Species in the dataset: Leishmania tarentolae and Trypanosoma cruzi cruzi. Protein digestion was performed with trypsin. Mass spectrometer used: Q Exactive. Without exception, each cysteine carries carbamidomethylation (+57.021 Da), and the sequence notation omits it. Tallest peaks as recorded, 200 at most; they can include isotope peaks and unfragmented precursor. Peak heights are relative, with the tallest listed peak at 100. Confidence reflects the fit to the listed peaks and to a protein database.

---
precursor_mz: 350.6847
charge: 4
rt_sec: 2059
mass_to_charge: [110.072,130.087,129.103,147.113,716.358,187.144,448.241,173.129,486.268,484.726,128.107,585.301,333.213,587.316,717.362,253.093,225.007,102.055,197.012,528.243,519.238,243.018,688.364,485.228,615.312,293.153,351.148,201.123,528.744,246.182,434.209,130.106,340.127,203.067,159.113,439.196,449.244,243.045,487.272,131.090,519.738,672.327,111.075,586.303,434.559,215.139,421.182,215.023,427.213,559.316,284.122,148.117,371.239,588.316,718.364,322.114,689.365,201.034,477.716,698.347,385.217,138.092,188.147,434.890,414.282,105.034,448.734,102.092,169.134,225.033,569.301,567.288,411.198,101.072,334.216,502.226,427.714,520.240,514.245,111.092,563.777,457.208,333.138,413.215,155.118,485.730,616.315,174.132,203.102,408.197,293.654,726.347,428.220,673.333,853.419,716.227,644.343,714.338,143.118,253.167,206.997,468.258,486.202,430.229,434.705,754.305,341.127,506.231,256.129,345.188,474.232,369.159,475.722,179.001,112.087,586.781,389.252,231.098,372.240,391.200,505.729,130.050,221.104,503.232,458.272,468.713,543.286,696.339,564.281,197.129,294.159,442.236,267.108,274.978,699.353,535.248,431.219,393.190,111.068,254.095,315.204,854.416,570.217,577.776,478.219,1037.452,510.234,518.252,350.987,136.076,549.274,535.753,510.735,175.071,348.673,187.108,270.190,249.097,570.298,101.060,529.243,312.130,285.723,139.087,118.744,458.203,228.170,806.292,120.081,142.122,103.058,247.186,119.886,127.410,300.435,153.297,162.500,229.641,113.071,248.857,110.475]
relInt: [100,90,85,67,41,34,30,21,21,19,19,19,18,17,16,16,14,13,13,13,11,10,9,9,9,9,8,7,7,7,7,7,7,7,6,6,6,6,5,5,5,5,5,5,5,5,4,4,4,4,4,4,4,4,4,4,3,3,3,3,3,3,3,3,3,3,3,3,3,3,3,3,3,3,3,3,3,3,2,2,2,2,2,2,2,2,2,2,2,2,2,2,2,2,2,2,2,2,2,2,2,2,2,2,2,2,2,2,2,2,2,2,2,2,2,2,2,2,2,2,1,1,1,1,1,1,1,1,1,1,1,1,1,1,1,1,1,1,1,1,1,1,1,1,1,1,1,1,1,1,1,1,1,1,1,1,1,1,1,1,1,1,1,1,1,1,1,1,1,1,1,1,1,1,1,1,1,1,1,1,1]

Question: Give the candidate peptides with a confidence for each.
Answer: VTIRDTEHDSVK
P(correct): 99%

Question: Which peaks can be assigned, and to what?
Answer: Imm-E = 102.055 | Imm-E 13C = 103.058 | Imm-H = 110.072 | Imm-H 13C = 111.075 | Imm-R-NH3 = 112.087 | y1-H2O+ = 129.103 | y1-NH3+ = 130.087 | y1-H2O+ 13C = 130.106 | y1-NH3+ 13C = 131.090 | y1+ = 147.113 | y1+ 13C = 148.117 | SV-CO internal = 159.113 | a2+ = 173.129 | a2+ 13C = 174.132 | DS-CO internal = 175.071 | SV internal = 187.108 | TI-CO internal = 187.144 | TI-CO internal 13C = 188.147 | TI-H2O internal = 197.129 | b2+ = 201.123 | DS internal = 203.067 | TE-CO internal = 203.102 | TI internal = 215.139 | y2-H2O+ = 228.170 | TE internal = 231.098 | y2+ = 246.182 | y2+ 13C = 247.186 | EH-H2O internal = 249.097 | HD internal = 253.093 | HD internal 13C = 254.095 | EH internal = 267.108 | IR internal = 270.190 | y5++ = 293.153 | y5++ 13C = 293.654 | y5++ 13C2 = 294.159 | y3-H2O+ = 315.204 | HDS-H2O internal = 322.114 | y3+ = 333.213 | y3+ 13C = 334.216 | HDS internal = 340.127 | HDS internal 13C = 341.127 | y6-H2O++ = 348.673 | TIR internal = 371.239 | TIR internal 13C = 372.240 | IRD internal = 385.217 | y7++ = 408.197 | y4-H2O+ = 430.229 | HDSV internal = 439.196 | y4+ = 448.241 | y4+ 13C = 449.244 | TIRD internal = 486.268 | TIRD internal 13C = 487.272 | RDTE internal = 502.226 | RDTE internal 13C = 503.232 | y9-NH3++ = 535.248 | y9-NH3++ 13C = 535.753 | y5-H2O+ = 567.288 | b10++ = 577.776 | y5+ = 585.301 | y5+ 13C = 586.303 | y6+ = 714.338

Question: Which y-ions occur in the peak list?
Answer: y1, y2, y3, y4, y5, y6 and y7.

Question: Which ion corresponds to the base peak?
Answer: The m/z 110.072 peak is Imm-H, meaning the immonium ion of histidine.

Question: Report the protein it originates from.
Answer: Uncharacterized protein (LtaPh_1500700, A0A640KBX9, Leishmania tarentolae), residues 268 to 279.